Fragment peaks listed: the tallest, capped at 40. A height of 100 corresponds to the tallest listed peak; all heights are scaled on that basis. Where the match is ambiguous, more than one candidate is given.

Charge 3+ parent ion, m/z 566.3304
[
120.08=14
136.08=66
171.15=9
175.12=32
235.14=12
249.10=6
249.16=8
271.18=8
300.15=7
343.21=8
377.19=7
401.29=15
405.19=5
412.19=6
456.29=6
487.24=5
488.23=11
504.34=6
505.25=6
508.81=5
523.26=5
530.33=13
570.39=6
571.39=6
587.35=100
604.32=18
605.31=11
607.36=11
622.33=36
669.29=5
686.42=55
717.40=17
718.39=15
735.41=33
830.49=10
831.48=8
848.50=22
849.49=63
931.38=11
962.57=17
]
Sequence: QHGVTVILYVGEILR
Posterior probability: 99%
Elemental formula: C78H129N21O21 | Error: +1.3 ppm | From protein: Long-chain fatty acid transport protein 5 (Slc27a5, Q4LDG0) | Residues: 372-386 | Order taken from the database: Q1-T5
Explained peaks: 175.12 = y1 +R, 401.29 = y3 +IL, 530.33 = y4 +E, 587.35 = y5 +G, 686.42 = y6 +V, 849.49 = y7 +Y, 962.57 = y8 +L, 523.26 = b5, 622.33 = b6 +V, 735.41 = b7 +I, 848.50 = b8 +L, 271.18 = y2-17, 249.10 = b2-17, 405.19 = b4-17, 505.25 = b5-18, 604.32 = b6-18, 717.40 = b7-18, 718.39 = b7-17, 830.49 = b8-18, 831.48 = b8-17, 300.15 = int. GEI, 136.08 = Y immonium

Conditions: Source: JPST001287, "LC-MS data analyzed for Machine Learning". Sample source (organism): Mus musculus. Conditions of this sample: strain: C57BL/6; material: liver; health: healthy adult male; extract: tryptic and Lys-C peptides; mix: light and heavy dimethyl-labelled liver digest 1:1. Cleavage enzyme: trypsin. The peptides were measured on Q Exactive.